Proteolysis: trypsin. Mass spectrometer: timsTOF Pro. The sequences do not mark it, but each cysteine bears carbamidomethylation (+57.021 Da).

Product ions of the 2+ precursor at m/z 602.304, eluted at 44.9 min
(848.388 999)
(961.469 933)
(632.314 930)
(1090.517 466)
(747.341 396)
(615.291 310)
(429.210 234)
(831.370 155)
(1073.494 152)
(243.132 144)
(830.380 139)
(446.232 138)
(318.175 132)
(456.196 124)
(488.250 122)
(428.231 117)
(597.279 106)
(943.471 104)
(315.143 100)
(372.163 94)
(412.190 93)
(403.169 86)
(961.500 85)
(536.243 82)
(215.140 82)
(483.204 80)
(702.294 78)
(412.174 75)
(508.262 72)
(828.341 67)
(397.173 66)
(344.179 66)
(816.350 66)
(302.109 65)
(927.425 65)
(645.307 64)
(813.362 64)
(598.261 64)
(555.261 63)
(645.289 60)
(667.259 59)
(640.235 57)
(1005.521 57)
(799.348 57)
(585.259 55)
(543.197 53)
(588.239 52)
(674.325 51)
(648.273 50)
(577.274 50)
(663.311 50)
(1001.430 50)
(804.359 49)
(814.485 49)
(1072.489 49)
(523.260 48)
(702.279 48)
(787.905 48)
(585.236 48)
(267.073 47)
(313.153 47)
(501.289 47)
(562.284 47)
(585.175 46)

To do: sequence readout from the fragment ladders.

The precursor ion at m/z 602.304 carries charge 2+, so its neutral mass is 1202.593 Da.

The y series goes from the C-terminus, and its starting value is water plus a proton (19.018):
y 318.175: +299.157 = perhaps L/I + W (order unknown)
y 446.232: +128.057 = Q
y 632.314: +186.082 = W
y 747.341: +115.027 = D
y 848.388: +101.047 = T
y 961.469: +113.081 = L/I
y 1090.517: +129.048 = E
What is left from the last y ion to MH+: 113.08 = L/I

Together the steps give LELTDWQ<gap 299.157>, with each open stretch written as its mass. Read L as L or I.

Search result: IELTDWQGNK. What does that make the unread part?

Gap 299.157 -> GNK (299.159)
The peptide's calculated mass is 1202.593 Da.

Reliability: 99%
Ion assignments:
- a2, 215.14
- b2, 243.13
- int. WQ, 315.14
- y3, 318.18
- int. ELT, 344.18
- int. WQG, 372.16
- y4-NH3, 429.21
- y4, 446.23
- y5-NH3, 615.29
- y5, 632.31
- y6, 747.34
- y7-H2O, 830.38
- y7-NH3, 831.37
- y7, 848.39
- y8, 961.47
- y9-H2O, 1072.49
- y9-NH3, 1073.49
- y9, 1090.52